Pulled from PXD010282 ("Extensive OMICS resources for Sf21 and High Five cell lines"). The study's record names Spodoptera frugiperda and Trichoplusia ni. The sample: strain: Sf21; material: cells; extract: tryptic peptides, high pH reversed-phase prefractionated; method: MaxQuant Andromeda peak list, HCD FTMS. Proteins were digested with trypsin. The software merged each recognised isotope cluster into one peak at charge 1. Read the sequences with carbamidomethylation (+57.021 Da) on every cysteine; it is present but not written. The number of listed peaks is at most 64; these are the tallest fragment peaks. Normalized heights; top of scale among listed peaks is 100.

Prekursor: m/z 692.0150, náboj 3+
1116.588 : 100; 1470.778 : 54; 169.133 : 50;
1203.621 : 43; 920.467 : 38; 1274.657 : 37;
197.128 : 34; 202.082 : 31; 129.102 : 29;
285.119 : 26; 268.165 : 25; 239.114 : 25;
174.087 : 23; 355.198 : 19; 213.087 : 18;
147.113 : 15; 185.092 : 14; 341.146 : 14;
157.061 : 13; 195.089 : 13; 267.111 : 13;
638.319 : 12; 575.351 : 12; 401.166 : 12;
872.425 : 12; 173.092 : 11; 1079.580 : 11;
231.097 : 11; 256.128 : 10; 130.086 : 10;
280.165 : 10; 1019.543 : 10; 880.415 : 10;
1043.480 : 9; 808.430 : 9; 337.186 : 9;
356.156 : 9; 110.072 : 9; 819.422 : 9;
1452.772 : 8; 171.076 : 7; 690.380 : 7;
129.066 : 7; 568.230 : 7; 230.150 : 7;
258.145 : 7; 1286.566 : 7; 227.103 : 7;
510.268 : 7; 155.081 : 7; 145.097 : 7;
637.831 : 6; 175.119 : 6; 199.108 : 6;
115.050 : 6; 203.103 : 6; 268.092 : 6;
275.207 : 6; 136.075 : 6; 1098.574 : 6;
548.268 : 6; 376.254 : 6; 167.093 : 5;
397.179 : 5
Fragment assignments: y1 at 147.113; y2 at 275.207; y3 at 376.254; y5 at 575.351; y6 at 690.380; y7 at 819.422; y8 at 920.467; y9 at 1019.543; y9++ at 510.268; y10 at 1116.588; y11 at 1203.621; y12 at 1274.657; y12++ at 637.831; y14 at 1470.778; b2 at 202.082; y1-H2O at 129.102; y1-NH3 at 130.086; y10-H2O at 1098.574; y14-H2O at 1452.772; b3-H2O at 285.119; b4-H2O at 356.156; a2 at 174.087; internal TA-CO at 145.097; internal TA-H2O at 155.081; internal PV-CO at 169.133; internal TA at 173.092; internal SP at 185.092; internal PV at 197.128; internal EP-CO at 199.108; internal TE-CO at 203.103; internal TE-H2O at 213.087; internal EP at 227.103; internal TK at 230.150; internal TE at 231.097; internal ASP at 256.128; internal VAS at 258.145; internal PVA at 268.165; internal PVAS at 355.198
Candidate peptides:
1. NSTATEPVASPVTEDQATKK: confident
Precursor error: +0.3 ppm | Explained intensity: 75% | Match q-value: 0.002 | Protein match: Small ribosomal subunit protein uS2m (LOC118281913, A0A2H1W163) | Organism: Spodoptera frugiperda | Residues the ladder does not order: N1-S2, T3-E6, P7-V8, Q16-A17